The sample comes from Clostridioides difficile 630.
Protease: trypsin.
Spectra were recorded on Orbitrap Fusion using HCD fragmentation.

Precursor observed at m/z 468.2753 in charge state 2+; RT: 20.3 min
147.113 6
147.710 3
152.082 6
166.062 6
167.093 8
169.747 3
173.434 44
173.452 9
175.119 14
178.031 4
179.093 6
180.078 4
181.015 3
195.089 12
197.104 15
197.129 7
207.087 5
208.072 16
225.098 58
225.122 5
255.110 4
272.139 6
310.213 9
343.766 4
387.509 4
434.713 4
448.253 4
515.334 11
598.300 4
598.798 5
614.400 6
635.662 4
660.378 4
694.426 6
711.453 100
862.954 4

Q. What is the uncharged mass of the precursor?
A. 934.536 Da, found by subtracting 1.00728 from the m/z and multiplying the difference by 2.

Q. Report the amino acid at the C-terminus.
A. Arginine, R.

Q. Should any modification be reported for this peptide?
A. No modifications to list.

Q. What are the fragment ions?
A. 175.119 is y1 +R, 515.334 is y4 +LLN, 614.400 is y5 +V, 711.453 is y6 +P, 225.098 is b2 +SH, 272.139 is y2-NH3, 694.426 is y6-NH3, 207.087 is b2-H2O, 197.104 is a2, 197.129 is internal-PV, 310.213 is internal-PVL

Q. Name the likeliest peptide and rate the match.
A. SHPVLLNR
Estimated probability: 99%

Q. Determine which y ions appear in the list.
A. y1, y4, y5 and y6.

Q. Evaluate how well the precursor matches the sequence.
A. By calculation the m/z is 468.2747, which means an error of +1.3 ppm.